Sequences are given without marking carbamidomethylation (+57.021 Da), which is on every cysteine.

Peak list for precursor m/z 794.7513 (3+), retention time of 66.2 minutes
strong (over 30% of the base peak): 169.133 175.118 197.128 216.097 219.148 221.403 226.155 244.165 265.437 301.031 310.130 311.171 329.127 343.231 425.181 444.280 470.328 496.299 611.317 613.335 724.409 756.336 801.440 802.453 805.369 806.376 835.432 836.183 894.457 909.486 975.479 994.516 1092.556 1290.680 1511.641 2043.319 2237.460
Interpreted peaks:
y1 +R 175.118
y4 +HAL 496.299
y5 +D 611.317
y6 +L 724.409
y8 +NA 909.486
y13 1290.680
b11 1092.556
b10-H2O 975.479
internal PVN 311.171
Top hit: VGEVVEHTAAVGAGPVNALDHALR - strong
Elemental formula: C103H168N32O33
Calculated monoisotopic mass: 2381.2452 Da
Intensity explained: 26%
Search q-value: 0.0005
Source protein: Citramalate synthase (NITMOv2_4464, A0A0K2GIQ1)
Species: Nitrospira moscoviensis
Stretches of unproven order: V1-V11, G12-V16, N17-A18, H21-L23

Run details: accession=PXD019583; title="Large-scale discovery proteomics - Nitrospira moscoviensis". Biological source: Nitrospira moscoviensis. enzyme=trypsin. The spectra were recorded on Q Exactive.